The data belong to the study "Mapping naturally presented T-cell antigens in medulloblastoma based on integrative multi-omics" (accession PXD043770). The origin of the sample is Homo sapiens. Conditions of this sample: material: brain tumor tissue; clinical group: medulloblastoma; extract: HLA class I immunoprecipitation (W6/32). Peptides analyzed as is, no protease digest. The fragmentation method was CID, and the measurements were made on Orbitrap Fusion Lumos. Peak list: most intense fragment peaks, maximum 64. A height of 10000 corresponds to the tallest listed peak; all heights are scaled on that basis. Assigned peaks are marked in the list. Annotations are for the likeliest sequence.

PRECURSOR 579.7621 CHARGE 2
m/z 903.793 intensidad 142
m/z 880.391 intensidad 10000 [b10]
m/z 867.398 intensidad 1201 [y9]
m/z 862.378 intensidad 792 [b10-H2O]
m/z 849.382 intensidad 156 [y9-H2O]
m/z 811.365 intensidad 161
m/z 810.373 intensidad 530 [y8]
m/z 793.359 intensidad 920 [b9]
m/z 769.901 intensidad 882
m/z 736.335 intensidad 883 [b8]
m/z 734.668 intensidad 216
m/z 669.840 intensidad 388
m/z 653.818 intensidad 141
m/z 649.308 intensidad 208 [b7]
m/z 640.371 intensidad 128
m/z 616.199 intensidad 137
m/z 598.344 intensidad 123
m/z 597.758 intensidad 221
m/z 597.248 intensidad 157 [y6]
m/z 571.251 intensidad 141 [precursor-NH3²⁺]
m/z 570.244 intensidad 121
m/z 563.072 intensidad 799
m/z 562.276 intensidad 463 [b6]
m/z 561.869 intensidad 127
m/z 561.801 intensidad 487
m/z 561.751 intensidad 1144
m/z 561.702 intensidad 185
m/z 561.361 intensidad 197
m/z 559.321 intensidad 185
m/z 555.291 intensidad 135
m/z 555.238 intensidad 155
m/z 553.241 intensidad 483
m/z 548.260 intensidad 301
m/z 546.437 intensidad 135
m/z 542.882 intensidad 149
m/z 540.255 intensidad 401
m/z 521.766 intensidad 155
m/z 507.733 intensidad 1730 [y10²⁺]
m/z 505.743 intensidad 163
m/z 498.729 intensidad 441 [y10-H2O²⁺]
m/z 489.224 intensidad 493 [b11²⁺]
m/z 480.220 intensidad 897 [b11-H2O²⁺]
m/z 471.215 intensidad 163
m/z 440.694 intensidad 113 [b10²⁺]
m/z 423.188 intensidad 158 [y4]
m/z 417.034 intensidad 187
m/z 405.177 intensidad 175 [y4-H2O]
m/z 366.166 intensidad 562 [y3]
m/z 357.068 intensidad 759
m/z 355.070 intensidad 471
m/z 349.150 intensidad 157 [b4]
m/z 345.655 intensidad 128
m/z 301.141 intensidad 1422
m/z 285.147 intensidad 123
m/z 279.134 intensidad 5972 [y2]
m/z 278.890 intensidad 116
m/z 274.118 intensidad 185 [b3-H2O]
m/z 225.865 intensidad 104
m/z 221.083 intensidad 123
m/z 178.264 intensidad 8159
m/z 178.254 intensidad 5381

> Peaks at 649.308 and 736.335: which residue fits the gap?
A residue mass of 87.032, that of serine (S), matches the observed gap of 87.027.

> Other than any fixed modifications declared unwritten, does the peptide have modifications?
No modifications to list.

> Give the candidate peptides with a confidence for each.
GSFGGRSSGSPY, 99%

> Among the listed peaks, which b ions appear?
b4, b6, b7, b8, b9, b10 and b11.

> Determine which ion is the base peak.
Assignment for m/z 880.391: b10, i.e. the first 10 residues (GSFGGRSSGS), charge 1+.